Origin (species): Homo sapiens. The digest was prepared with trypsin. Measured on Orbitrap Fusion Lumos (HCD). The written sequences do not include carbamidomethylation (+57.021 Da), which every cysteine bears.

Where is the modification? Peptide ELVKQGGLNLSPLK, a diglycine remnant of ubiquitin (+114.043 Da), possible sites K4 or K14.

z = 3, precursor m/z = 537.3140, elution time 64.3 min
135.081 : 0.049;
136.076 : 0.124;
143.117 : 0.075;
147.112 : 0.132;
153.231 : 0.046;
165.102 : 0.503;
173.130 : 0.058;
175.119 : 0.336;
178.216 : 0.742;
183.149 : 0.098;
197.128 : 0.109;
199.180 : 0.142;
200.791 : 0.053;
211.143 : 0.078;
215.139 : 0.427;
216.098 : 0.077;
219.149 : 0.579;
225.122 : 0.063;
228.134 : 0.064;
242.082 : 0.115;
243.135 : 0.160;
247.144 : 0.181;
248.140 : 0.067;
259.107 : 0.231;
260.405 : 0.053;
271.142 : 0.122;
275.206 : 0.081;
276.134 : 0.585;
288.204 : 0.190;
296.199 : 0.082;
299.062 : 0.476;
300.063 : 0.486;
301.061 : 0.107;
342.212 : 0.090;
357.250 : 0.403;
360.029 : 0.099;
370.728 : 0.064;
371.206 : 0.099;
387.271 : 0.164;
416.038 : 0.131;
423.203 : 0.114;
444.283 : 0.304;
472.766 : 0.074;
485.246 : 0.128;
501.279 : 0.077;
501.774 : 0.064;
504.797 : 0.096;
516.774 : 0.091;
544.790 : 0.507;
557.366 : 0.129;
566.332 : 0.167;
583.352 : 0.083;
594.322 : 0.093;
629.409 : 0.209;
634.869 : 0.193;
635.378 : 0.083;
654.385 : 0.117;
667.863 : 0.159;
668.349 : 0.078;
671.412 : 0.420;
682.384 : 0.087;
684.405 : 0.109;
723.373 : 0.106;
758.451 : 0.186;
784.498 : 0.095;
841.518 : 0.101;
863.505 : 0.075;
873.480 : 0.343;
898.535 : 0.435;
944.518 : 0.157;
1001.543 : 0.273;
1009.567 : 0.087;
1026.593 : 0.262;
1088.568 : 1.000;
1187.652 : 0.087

ELVK[GG]QGGLNLSPLK, with K4 as the site. Agreement with y3 at 357.250, y4 at 444.283 and y10 at 1026.593 is found for K4 but not for K14.

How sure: 99%
Labelled peaks:
147.112 y1
215.139 a2
225.122 b2-18
228.134 internal-GGL
243.135 b2
357.250 y3
444.283 y4
485.246 internal-K[GG]QGG
504.797 y10-18^2+
557.366 y5
566.332 b4-18
634.869 y11^2+
654.385 y6-17
671.412 y6
684.405 y12^2+
784.498 y7
841.518 y8
898.535 y9
1009.567 y10-17
1026.593 y10